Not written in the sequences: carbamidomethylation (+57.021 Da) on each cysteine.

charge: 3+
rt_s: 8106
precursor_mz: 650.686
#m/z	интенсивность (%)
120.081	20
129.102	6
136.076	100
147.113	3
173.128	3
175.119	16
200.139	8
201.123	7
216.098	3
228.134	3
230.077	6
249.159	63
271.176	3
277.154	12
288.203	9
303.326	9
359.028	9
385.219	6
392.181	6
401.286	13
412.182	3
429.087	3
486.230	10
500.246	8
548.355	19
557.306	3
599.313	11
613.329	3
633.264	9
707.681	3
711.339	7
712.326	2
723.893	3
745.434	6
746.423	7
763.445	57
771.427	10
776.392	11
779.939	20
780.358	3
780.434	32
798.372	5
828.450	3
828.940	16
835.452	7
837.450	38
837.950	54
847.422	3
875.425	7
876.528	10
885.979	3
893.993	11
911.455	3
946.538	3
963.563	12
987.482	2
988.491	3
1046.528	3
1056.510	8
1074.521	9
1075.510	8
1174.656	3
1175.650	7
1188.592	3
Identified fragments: imm. F 120.081; imm. Y 136.076; internal SL-CO 173.128; y1 175.119; internal LN-CO 200.139; internal SL 201.123; internal NT 216.098; internal LN 228.134; a2 249.159; y2-NH3 271.176; b2 277.154; y2 288.203; internal DLR 385.219; b3 392.181; y3 401.286; internal DLRD 500.246; y4 548.355; y6-H2O 745.434; y6-NH3 746.423; y6 763.445; y13-NH3++ 771.427; b6 776.392; y13++ 779.939; y13++ M+1 780.434; y14-H2O++ 828.450; y14-NH3++ 828.940; y14++ 837.450; y14++ M+1 837.950; y7 876.528; y15++ 893.993; y8-NH3 946.538; y8 963.563; b8 987.482; b8 M+1 988.491; a9 1046.528; b9-H2O 1056.510; b9 1074.521; y10 1174.656
First choice: YLDLRDPNSLNTFILR - near certain
Share of listed intensity explained: 82% | Precursor neutral mass: 1949.036 Da | Residues whose order the peaks leave open: L4-D6, P7-N8, N11-T12

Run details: Sample source (organism): Nautilia sp. PV-1. Sample details: strain: PV-1; material: cells; genome: NZ_CP026530. enzyme=trypsin. Data acquired on Q Exactive HF.